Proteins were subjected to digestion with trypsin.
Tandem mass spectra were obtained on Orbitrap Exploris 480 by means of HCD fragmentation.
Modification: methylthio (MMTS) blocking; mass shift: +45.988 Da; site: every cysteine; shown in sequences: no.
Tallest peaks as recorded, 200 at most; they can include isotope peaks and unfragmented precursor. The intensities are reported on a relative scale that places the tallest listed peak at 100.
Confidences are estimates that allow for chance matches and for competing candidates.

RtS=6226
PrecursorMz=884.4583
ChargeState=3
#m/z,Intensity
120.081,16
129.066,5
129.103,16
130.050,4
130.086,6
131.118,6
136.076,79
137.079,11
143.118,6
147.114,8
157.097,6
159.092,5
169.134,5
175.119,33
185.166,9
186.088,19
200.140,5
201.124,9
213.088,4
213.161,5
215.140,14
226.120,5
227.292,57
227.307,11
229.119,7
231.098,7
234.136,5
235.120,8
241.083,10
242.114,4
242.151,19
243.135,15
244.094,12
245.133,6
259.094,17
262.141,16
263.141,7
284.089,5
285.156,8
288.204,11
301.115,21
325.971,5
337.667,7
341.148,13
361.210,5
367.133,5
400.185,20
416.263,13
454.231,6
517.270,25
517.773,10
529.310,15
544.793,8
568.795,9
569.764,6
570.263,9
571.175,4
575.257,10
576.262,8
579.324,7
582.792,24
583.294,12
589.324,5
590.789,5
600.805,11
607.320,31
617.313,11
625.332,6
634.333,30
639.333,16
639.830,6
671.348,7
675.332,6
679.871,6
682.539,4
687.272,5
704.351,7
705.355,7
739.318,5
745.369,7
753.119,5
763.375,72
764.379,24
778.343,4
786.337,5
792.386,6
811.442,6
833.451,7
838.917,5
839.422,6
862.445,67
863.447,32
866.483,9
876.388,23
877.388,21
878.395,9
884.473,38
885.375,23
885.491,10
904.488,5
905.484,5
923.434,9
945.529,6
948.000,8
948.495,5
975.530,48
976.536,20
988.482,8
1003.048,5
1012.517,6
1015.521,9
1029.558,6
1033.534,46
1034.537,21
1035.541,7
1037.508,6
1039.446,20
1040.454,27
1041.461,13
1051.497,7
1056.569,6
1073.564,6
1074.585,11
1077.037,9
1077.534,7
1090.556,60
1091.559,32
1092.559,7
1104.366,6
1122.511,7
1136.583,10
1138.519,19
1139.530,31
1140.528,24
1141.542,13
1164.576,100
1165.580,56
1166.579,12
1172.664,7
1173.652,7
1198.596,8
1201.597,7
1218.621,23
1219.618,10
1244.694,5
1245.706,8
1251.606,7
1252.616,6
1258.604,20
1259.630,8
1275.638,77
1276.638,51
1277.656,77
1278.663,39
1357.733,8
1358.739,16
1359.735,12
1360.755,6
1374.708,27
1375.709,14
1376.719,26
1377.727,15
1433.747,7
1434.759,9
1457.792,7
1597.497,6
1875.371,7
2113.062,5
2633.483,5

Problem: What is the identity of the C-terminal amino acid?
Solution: R, that is, arginine.

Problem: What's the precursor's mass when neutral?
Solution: Mass (neutral) 2650.353 Da, computed as (m/z − 1.00728) × 3.

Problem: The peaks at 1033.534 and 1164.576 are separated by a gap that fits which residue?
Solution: Gap of 131.042 observed, consistent with residue mass 131.040 for methionine (M).

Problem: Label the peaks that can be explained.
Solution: 129.103 int. VG-28, 157.097 int. VG, 159.092 imm(W), 175.119 y1, 185.166 int. IV-28, 186.088 int. GQ, 201.124 int. VT, 213.088 int. TE-18, 213.161 int. IV, 229.119 int. VE, 231.098 int. TE, 235.120 int. HP, 242.151 b2, 244.094 int. QD, 245.133 int. MI, 285.156 int. VGQ, 288.204 y2, 301.115 int. GQD, 400.185 int. VGQD, 416.263 y3, 517.270 b9^2+, 517.773 b9^2+ isotope, 579.324 a5, 582.792 b10^2+, 583.294 b10^2+ isotope, 600.805 y9-18^2+, 607.320 b5, 634.333 y4, 639.333 b11^2+, 639.830 b11^2+ isotope, 671.348 int. PVTEMI, 745.369 y5-18, 763.375 y5, 764.379 y5 isotope, 838.917 b15^2+, 839.422 b15^2+ isotope, 862.445 y6, 863.447 y6 isotope, 904.488 b8, 905.484 b8 isotope, 975.530 y7, 976.536 y7 isotope, 1015.521 b9-18, 1033.534 b9, 1034.537 b9 isotope, 1035.541 b9 2nd isotope, 1090.556 y8, 1091.559 y8 isotope, 1092.559 y8 2nd isotope, 1136.583 a10, 1164.576 b10, 1165.580 b10 isotope, 1166.579 b10 2nd isotope, 1201.597 y9-17, 1218.621 y9, 1219.618 y9 isotope, 1258.604 y10-17, 1275.638 y10, 1276.638 y10 isotope, 1277.656 b11, 1278.663 b11 isotope, 1374.708 y11, 1375.709 y11 isotope, 1376.719 b12, 1377.727 b12 isotope, 1433.747 b13, 1434.759 b13 isotope

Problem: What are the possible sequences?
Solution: LQVEHPVTEMIVGQDLVEW[Dioxidation]QIR - probable, 90%

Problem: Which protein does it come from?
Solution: Methylcrotonoyl-CoA carboxylase subunit alpha, mitochondrial (MCCA, Q42523), residues 330 to 351 (other genes whose proteins hold it: 2).

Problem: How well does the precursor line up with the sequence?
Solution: Calculation gives m/z 884.4548, hence an error of +4.0 ppm.

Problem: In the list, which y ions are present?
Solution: y1, y2, y3, y4, y5, y6, y7, y8, y9, y10 and y11.

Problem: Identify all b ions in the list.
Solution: b2, b5, b8, b9, b10, b11, b12, b13 and b15.